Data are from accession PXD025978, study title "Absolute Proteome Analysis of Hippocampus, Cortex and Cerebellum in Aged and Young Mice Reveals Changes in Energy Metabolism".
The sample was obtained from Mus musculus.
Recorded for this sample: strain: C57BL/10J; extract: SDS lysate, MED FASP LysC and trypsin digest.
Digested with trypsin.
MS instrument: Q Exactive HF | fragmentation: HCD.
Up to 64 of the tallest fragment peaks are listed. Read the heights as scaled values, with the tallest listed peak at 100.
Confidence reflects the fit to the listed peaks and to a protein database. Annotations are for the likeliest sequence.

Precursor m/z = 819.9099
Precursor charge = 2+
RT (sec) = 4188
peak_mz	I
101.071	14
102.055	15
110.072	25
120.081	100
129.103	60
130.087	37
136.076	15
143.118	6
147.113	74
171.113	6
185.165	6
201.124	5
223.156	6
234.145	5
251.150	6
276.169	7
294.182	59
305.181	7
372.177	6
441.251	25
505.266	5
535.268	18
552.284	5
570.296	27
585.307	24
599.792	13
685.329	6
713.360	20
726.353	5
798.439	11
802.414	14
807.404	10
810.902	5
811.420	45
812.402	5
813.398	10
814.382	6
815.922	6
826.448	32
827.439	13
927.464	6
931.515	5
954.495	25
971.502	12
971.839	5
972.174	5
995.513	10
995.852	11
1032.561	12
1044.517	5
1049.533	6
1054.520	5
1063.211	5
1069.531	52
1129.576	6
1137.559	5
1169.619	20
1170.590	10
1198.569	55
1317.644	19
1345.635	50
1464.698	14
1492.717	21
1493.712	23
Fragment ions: {"147.113": "y1 +K", "294.182": "y2 +F", "441.251": "y3 +F", "570.296": "y4 +E", "685.329": "y5 +D", "1054.520": "y8 +QIQ", "171.113": "b2 +GL", "585.307": "b5 +REE", "713.360": "b6 +Q", "826.448": "b7 +I", "954.495": "b8 +Q", "1069.531": "b9 +D", "535.268": "b9^2", "1198.569": "b10 +E", "599.792": "b10^2", "1345.635": "b11 +F", "1492.717": "b12 +F", "129.103": "y1-H2O", "130.087": "y1-NH3", "276.169": "y2-H2O", "552.284": "y4-H2O", "726.353": "y11-NH3^2", "143.118": "a2", "1317.644": "a11", "810.902": "prec-H2O^2", "101.071": "Imm-Q", "102.055": "Imm-E", "120.081": "Imm-F", "1493.712": "b12 isotope"}
Putative IDs:
1) GLREEQIQDEFFK [0.99]
Modifications: none
Formula: C73H111N19O24
Cleavages seen: 9 of 12
Protein match: Damage-control phosphatase ARMT1 (Armt1, A6H630)
Residues: 170-182
Neutral mass: 1637.805 Da
Residues whose order the peaks leave open: G1-L2, R3-E5